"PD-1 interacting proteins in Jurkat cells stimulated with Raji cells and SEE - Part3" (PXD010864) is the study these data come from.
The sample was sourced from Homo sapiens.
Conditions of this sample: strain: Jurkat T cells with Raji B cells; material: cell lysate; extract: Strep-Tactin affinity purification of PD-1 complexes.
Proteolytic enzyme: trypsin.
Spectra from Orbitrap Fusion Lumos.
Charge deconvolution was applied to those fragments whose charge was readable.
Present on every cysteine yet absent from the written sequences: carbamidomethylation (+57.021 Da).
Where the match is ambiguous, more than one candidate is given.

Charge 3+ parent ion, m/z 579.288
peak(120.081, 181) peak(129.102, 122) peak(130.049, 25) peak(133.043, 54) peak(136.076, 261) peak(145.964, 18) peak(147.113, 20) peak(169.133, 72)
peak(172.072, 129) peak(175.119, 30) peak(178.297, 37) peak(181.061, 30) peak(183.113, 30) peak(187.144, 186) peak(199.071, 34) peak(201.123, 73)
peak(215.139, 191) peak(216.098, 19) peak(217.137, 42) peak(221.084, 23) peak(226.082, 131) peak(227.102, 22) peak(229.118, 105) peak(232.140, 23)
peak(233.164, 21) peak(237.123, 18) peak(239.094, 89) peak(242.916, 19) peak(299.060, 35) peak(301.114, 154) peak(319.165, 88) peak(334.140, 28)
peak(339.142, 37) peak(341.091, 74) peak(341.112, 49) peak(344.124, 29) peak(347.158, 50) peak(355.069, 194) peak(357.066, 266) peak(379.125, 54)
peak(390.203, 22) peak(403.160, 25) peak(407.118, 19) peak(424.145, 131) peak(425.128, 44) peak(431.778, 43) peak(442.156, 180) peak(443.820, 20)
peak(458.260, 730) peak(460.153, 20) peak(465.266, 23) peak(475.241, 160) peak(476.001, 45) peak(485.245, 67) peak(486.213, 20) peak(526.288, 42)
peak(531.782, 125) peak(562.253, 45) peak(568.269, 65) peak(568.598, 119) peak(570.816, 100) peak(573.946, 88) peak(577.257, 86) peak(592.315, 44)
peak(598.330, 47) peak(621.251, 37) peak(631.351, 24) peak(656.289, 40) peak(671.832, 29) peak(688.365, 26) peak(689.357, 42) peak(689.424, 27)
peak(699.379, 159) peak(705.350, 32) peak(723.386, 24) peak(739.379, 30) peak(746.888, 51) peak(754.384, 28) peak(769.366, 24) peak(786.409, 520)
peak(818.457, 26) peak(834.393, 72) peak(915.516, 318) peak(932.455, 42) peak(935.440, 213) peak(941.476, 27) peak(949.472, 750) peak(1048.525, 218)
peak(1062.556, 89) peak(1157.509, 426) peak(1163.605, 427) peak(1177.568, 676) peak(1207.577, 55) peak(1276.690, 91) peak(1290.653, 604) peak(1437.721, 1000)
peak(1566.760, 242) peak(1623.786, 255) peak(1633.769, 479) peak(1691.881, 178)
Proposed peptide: ENDTITIYSTINHSK
Confidence: very high, 99%
Also possible: n/a
Molecular formula: C74H118N20O28
Backbone bonds with an ion: 10 of 14
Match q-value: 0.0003
Order not shown by the fragments: E1-N2, D3-T4, N12-S14
Annotation: 949.472: y8; 786.409: y7; 1163.605: y10; 136.076: immonium Y; 442.156: b4-H2O; 475.241: y8(2+); 699.379: y6; 226.082: b2-H2O; 531.782: y9(2+); 129.102: y1-H2O; 1276.690: y11; 1062.556: y9; 485.245: y4; 746.888: y13(2+); 341.112: b3-H2O; 598.330: y5; 932.455: y8-NH3; 656.289: b6-H2O; 339.142: internal NHS; 769.366: b7-H2O; 147.113: y1; 216.098: a2